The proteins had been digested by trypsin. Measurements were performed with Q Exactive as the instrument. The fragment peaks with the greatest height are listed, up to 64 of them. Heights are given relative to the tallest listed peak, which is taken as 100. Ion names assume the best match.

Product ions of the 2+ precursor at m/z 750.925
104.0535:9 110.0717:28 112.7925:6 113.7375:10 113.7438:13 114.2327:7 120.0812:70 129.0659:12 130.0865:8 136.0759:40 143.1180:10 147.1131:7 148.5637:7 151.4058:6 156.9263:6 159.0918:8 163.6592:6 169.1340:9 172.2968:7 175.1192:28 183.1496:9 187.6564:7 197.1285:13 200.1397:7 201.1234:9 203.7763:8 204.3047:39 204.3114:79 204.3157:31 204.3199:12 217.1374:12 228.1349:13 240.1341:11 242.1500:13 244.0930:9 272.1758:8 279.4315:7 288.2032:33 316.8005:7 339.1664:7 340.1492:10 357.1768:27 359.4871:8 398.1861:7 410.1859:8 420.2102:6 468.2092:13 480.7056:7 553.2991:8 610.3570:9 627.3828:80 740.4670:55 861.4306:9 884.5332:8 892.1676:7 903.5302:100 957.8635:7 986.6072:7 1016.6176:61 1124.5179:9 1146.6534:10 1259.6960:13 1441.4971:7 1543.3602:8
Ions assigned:
* 175.1192 = y1
* 288.2032 = y2
* 627.3828 = y5
* 740.4670 = y6
* 903.5302 = y7
* 1016.6176 = y8
* 1259.6960 = y10
* 129.0659 = b2
* 242.1500 = b3
* 610.3570 = y5-NH3
* 339.1664 = b4-NH3
* 468.2092 = b5-NH3
* 200.1397 = int(LN-CO)
* 228.1349 = int(LN)
* 244.0930 = int(NE)
* 357.1768 = int(LNE)
* 136.0759 = imm. Y
Peptide call: GALNELYLPLELR (prob. 99%)
Formula: C69H113N17O20; Monoisotopic mass: 1499.8348 Da; Backbone bonds with an ion: 8 of 12; Peptide ends: one end was not made by the enzyme; Residues the ladder does not order: G1-A2, N4-E5, P9-E11